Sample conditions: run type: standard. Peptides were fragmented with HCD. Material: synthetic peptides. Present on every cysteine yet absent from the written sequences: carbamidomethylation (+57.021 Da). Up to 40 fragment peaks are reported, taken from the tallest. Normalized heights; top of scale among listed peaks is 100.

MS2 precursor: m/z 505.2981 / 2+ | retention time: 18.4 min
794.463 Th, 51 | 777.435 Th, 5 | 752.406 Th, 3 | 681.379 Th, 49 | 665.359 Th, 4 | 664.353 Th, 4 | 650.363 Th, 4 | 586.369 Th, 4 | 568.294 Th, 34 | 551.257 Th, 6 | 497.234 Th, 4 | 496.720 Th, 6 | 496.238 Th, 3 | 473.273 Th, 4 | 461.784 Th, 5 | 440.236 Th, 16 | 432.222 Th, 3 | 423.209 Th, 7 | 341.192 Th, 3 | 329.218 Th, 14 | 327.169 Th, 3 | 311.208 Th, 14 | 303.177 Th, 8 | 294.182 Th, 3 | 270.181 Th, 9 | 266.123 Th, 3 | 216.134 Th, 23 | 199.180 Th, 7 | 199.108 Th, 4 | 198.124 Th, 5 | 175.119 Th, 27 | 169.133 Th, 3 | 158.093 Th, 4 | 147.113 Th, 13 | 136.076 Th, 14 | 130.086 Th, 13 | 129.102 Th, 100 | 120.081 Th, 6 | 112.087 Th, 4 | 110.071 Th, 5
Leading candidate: SKLIQHQR, firm, 99%
Formula: C43H76N16O12
Theoretical neutral mass: 1008.5829 Da
Mass error: -1.2 ppm
Explained intensity: 57%
Bonds covered: 7 of 7
Fragment ions:
- 110.07: imm(H)
- 112.09: imm(R-NH3)
- 158.09: y1-NH3
- 175.12: y1
- 198.12: b2-H2O
- 199.11: b2-NH3
- 216.13: b2
- 266.12: QH internal
- 303.18: y2
- 311.21: b3-H2O
- 329.22: b3
- 341.19: y5++
- 423.21: y3-NH3
- 440.24: y3
- 461.78: y7++
- 568.29: y4
- 664.35: y5-NH3
- 681.38: y5
- 777.44: y6-NH3
- 794.46: y6